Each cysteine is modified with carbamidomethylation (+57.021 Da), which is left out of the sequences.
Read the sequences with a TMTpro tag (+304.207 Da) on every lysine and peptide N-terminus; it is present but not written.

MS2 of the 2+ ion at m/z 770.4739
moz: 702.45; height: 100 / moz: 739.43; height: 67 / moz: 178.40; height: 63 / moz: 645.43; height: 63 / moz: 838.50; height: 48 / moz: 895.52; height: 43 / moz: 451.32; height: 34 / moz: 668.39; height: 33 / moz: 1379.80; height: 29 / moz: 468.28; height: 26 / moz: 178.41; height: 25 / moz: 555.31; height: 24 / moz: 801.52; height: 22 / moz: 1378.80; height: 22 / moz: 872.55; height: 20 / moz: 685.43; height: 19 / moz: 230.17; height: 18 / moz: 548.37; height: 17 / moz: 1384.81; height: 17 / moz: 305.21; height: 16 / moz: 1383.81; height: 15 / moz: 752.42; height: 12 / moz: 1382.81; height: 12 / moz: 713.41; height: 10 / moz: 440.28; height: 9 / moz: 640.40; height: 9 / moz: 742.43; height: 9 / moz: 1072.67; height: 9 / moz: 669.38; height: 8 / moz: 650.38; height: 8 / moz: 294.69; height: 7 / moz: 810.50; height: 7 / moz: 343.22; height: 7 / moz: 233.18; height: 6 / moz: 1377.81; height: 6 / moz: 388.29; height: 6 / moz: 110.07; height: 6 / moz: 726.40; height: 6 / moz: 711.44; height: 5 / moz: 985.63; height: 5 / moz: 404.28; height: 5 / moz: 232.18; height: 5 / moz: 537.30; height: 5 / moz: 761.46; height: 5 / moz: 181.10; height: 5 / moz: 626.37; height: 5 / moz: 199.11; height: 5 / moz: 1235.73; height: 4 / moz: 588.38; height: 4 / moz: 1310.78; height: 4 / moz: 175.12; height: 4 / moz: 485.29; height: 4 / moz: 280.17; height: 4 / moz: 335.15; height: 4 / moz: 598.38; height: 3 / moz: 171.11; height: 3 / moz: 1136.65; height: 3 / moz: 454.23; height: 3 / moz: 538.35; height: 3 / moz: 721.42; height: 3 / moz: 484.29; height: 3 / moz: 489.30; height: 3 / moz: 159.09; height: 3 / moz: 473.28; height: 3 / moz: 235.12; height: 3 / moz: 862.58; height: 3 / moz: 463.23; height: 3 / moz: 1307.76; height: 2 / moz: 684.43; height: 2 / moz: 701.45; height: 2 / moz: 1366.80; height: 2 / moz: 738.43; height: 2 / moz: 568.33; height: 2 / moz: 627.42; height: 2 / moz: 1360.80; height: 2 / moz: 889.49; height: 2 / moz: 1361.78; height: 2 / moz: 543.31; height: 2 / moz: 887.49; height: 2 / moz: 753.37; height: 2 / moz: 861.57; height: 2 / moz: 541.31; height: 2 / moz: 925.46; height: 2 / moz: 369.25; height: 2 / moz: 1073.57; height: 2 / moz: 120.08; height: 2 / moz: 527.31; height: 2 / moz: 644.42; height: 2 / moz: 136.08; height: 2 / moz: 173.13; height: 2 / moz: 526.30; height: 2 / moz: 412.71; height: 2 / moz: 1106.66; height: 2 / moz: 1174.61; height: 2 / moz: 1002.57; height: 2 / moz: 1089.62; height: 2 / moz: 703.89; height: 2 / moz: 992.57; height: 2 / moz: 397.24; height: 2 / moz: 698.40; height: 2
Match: YSLAVGPPK (prob. 99%)
Bonds covered: 8 of 8
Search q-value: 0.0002
Protein match: Protein SPT2 homolog (SPTY2D1, Q68D10)
Protein positions: 23-31
Measured neutral mass: 1538.933 Da
Residues the ladder does not order: none
Peak assignments: imm(Y) = 136.08, AV internal = 171.11, intact tag = 305.21, a1 = 440.28, y1 = 451.32, b1 = 468.28, b2-H2O = 537.30, y2 = 548.37, b2 = 555.31, y3-H2O = 627.42, a3 = 640.40, y3 = 645.43, b3-H2O = 650.38, b3 = 668.39, y4-H2O = 684.43, y4 = 702.45, a4 = 711.44, b4-H2O = 721.42, b4 = 739.43, precursor-H2O^2 = 761.46, y5 = 801.52, a5 = 810.50, b5 = 838.50, y6 = 872.55, b6 = 895.52, y7 = 985.63, b7 = 992.57, y8 = 1072.67, b8 = 1089.62

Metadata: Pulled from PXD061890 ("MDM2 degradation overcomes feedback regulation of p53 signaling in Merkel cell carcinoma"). The sample under study is from Homo sapiens. The proteins were cleaved with trypsin. Fragmentation: HCD; instrument: Orbitrap Fusion Lumos.